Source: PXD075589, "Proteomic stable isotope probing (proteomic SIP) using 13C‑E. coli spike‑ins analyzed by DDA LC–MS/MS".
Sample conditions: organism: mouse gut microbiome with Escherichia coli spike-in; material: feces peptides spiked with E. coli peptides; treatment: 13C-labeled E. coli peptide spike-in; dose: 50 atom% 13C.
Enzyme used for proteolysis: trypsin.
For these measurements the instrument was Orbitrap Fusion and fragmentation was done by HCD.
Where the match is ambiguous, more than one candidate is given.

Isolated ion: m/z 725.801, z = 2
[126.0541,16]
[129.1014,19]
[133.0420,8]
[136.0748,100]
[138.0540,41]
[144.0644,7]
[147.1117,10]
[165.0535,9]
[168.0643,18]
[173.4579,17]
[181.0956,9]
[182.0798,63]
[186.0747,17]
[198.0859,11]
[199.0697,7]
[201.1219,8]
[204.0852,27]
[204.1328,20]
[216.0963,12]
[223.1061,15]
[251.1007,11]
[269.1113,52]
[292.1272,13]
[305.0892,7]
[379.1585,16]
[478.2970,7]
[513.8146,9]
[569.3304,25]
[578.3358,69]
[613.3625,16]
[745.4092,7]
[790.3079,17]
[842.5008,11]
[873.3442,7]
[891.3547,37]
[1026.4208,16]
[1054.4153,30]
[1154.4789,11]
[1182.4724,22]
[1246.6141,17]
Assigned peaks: y(1)+ +Y (182.0798) | y(2)+ +S (269.1113) | b(3)+ +SGC(cam) (305.0892) | b(7)+ (790.3079) | b(8)+ +T (891.3547) | b(9)+ +Y (1054.4153) | b(10)+ +Q (1182.4724) | y(2)-H2O+ (251.1007) | y(3)-H2O+ (379.1585) | b(8)-H2O+ (873.3442) | a(9)+ (1026.4208) | a(10)+ (1154.4789) | internal QS-H2O (198.0859) | internal QS (216.0963) | internal YQ (292.1272) | imm(C(cam)) (133.0420) | imm(Y) (136.0748)
Sequences that fit:
* SGC(cam)VRDDTYQSY (0.99)
PTMs: carbamidomethylation on C3 | Elemental formula: C59H87N17O24S | Calculated monoisotopic mass: 1449.5831 Da | Matched intensity: 52% | Backbone bonds with an ion: 6 of 11 | Stretches of unproven order: S1-C3, V4-D7